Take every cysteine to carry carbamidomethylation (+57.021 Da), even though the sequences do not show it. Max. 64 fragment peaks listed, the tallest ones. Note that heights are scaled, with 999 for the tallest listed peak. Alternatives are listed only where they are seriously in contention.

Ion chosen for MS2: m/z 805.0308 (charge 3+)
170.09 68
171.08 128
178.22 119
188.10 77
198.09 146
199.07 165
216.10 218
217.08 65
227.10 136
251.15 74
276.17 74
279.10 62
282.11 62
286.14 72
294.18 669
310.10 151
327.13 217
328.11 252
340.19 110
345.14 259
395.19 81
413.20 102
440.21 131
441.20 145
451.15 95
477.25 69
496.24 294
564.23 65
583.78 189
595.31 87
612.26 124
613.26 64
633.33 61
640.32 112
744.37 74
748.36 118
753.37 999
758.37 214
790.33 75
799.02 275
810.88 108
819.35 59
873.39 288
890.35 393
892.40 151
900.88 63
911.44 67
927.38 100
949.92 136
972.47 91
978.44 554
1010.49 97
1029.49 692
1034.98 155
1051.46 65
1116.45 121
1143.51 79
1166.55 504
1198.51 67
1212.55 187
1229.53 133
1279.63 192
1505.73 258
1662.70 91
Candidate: QSELGDYDPELHGVDYVSDFK (prob. 99%)
Modifications: none; Explained intensity: 85%; Bond coverage: 16 of 20; From protein: Protein 4.1 (EPB41, P11171); Protein positions: 334-354; Peptide ends: one end was not made by the enzyme; Stretches of unproven order: Q1-S2, P9-E10, S18-D19, F20-K21
What each peak is: 188.10 [a2], 198.09 [b2-H2O], 199.07 [b2-NH3], 216.10 [b2], 217.08 [int. SE], 227.10 [int. PE], 251.15 [int. LH], 276.17 [y2-H2O], 279.10 [int. DY], 286.14 [int. LGD], 294.18 [y2], 327.13 [b3-H2O], 328.11 [b3-NH3], 340.19 [int. PEL], 345.14 [b3], 440.21 [b4-H2O], 441.20 [b4-NH3], 451.15 [int. GDYD], 477.25 [int. PELH], 496.24 [y4], 583.78 [y10++], 595.31 [y5], 612.26 [b6-H2O], 613.26 [b6-NH3], 633.33 [int. PELHGV], 640.32 [y11++], 744.37 [y13-H2O++], 753.37 [y13++], 758.37 [y6], 799.02 [precursor-H2O+++], 810.88 [y14++], 819.35 [b15-H2O++], 873.39 [y7], 890.35 [b8-H2O], 892.40 [y15++], 900.88 [b16-H2O++], 949.92 [y16++], 972.47 [y8], 978.44 [y17++], 1029.49 [y9], 1034.98 [y18++], 1051.46 [b19-H2O++], 1116.45 [b10-H2O], 1166.55 [y10], 1229.53 [b11-H2O], 1279.63 [y11], 1505.73 [y13]

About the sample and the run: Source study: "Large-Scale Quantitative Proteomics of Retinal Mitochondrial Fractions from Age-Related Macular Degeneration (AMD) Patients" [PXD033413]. The sample under study is from Homo sapiens. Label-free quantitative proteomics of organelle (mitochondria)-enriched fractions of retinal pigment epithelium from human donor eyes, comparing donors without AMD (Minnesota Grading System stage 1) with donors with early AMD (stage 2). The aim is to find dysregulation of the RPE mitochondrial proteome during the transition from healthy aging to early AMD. Sample details: material: retinal pigment epithelium, organelle-enriched fraction; clinical group: early AMD (Minnesota Grading System stage 2). Proteins were digested with trypsin. The instrument used was Orbitrap Fusion Lumos.